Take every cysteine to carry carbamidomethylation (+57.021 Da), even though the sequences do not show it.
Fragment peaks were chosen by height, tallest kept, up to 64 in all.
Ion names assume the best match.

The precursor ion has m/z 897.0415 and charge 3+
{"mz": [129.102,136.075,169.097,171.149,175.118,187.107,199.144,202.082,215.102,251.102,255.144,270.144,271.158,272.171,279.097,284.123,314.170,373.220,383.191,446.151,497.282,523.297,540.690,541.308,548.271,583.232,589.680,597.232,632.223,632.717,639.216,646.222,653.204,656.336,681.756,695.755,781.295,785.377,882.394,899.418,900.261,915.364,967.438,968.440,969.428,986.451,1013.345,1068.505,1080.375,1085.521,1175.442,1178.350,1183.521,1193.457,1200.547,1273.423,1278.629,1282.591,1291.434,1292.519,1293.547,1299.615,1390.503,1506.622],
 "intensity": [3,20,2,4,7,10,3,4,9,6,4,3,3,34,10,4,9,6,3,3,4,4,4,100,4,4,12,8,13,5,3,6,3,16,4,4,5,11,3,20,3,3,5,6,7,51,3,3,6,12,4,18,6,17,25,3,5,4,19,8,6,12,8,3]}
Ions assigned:
175.118: y1 +R
272.171: y2 +P
373.220: y3 +T
541.308: y5 +PA
271.158: y5(2+)
656.336: y6 +D
785.377: y7 +E
899.418: y8 +N
986.451: y9 +S
1085.521: y10 +V
1200.547: y11 +D
1299.615: y12 +V
279.097: b2 +YD
653.204: b6
781.295: b7 +K
1178.350: b10 +S[Phospho]DD
589.680: b10(2+)
1291.434: b11 +L
646.222: b11(2+)
1390.503: b12 +V
695.755: b12(2+)
255.144: y2-NH3
523.297: y5-H2O
882.394: y8-NH3
968.440: y9-H2O
969.428: y9-NH3
1183.521: y11-NH3
1282.591: y12-NH3
1080.375: b10-H3PO4
540.690: b10-H3PO4(2+)
1193.457: b11-H3PO4
1273.423: b11-H2O
597.232: b11-H3PO4(2+)
1292.519: b12-H3PO4
1506.622: b14-H3PO4
251.102: a2
169.097: int PA
171.149: int VV-CO
187.107: int VS
199.144: int VV
202.082: int SN
215.102: int VD
270.144: int PAT
284.123: int DPA
314.170: int VVD
446.151: int SNED
136.075: Y immonium
Assignment: YDSDGDKS[Phospho]DDLVVDVSNEDPATPR, 95%
PTMs: phosphorylation on S8
Formula: C107H166N29O50P
Calculated mass: 2688.1076 Da
Precursor error: -1.8 ppm
Cleavages seen: 16 of 23
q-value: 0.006
Observed mass: 2688.103 Da
Order not shown by the fragments: Y1-D2, S3-D6, S8-D10, P20-A21

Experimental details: Species in the dataset: Homo sapiens and Mus musculus. Digest: trypsin. Data were collected on Orbitrap Exploris 480.